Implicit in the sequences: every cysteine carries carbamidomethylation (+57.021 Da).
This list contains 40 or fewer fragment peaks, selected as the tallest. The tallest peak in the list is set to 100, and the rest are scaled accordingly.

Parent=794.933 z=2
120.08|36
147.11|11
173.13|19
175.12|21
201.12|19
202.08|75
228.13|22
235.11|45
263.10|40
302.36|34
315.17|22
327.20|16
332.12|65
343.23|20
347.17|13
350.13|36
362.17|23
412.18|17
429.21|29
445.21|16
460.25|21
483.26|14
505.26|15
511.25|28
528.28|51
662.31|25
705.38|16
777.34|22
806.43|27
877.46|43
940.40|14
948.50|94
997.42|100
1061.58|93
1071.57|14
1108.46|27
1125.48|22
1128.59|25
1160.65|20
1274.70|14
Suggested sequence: SNLNVIAATSLTDAAK
Match confidence: 99%
Alternative assignments: n/a
Mods: none | Calculated monoisotopic mass: 1587.8468 Da | Share of listed intensity explained: 48% | Backbone bonds with an ion: 10 of 15 | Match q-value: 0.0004 | Protein match: Succinate--CoA ligase [ADP-forming] subunit beta (sucC, Q5X7K6) | Protein's organism: Legionella pneumophila | Precursor neutral mass: 1587.851 Da | Residues the ladder does not order: S1-N2, S10-L11, T12-A15
Interpreted peaks: 147.11 = y1; 201.12 = y2-NH3; 202.08 = b2; 228.13 = int. NL; 315.17 = b3; 327.20 = int. LNV; 412.18 = b4-NH3; 429.21 = b4; 505.26 = y5; 511.25 = b5-NH3; 528.28 = b5; 705.38 = y7; 806.43 = y8; 877.46 = y9; 948.50 = y10; 1061.58 = y11; 1160.65 = y12; 1274.70 = y13

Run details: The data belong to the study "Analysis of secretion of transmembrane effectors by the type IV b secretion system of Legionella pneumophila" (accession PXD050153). The sample under study is from Legionella pneumophila. Proteolysis was carried out with trypsin. Which instrument and fragmentation? Q Exactive and HCD.